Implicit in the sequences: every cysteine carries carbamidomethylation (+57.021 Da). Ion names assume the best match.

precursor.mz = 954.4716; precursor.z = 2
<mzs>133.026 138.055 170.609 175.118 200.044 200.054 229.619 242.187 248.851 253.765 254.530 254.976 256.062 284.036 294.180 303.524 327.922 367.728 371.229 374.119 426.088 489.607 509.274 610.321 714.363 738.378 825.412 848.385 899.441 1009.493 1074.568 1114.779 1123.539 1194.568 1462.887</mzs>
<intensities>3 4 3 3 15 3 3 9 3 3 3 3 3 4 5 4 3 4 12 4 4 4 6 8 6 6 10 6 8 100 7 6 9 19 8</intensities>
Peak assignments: 294.180 y2 +FK; 509.274 y4 +NT; 610.321 y5 +T; 738.378 y6 +Q; 825.412 y7 +S; 1009.493 y9 +PS; 1123.539 y10 +N; 1194.568 y11 +A; 242.187 b2 +LK; 371.229 b3 +E; 714.363 b6 +DEV; 899.441 b8 +AN; 374.119 internal EDE
Proposed sequence: LKEDEVANPSSQTNTFK 99%
Mods: none | Chemical formula: C81H130N22O31 | Calculated mass: 1906.9272 Da | Precursor error: +0.7 ppm | Share of listed intensity explained: 67% | Cleavages seen: 10 of 16 | Source protein: Ubiquitin carboxyl-terminal hydrolase (A0A3Q0KII8) | Species: Schistosoma mansoni | Measured neutral mass: 1906.929 Da | Order not shown by the fragments: L1-K2, D4-V6, P9-S10, N14-T15, F16-K17

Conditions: Taxonomy: Schistosoma mansoni. Recorded for this sample: material: esophageal fragment; time: adult, 45 days after mouse infection. Cleavage enzyme: trypsin.